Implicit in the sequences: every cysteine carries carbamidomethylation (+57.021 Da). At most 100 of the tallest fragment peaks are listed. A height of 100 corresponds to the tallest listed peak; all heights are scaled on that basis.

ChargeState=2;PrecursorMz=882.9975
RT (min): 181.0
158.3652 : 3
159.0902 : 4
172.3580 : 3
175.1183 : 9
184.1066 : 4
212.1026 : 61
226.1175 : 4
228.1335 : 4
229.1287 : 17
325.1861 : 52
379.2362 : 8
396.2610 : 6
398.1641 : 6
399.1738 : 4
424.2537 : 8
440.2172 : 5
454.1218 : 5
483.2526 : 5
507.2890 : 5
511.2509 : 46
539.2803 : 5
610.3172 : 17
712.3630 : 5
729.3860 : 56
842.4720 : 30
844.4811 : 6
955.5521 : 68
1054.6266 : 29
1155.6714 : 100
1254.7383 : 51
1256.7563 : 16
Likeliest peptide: ADPNLVTVILPQSLER
Assignment confidence: 99%
Mods: none
Elemental formula: C78H133N21O25
Precursor error: +1.3 ppm
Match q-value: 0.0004
Neutral mass: 1763.980 Da
Interpreted peaks: y1 175.1183, internal PN-CO 184.1066, internal PN 212.1026, internal PQ 226.1175, internal NL 228.1335, internal PNL 325.1861, b4 398.1641, internal PNLV 424.2537, a5 483.2526, b5 511.2509, b6 610.3172, y6-NH3 712.3630, y6 729.3860, y7 842.4720, y8 955.5521, y9 1054.6266, y10 1155.6714, y11 1254.7383

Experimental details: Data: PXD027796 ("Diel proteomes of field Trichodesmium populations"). Sample details: organism: Trichodesmium; material: colonies of mixed morphology; setting: open ocean surface, subtropical Atlantic; extract: SDS protein extract, tryptic digest. Digested with trypsin. The instrument was Q Exactive HF.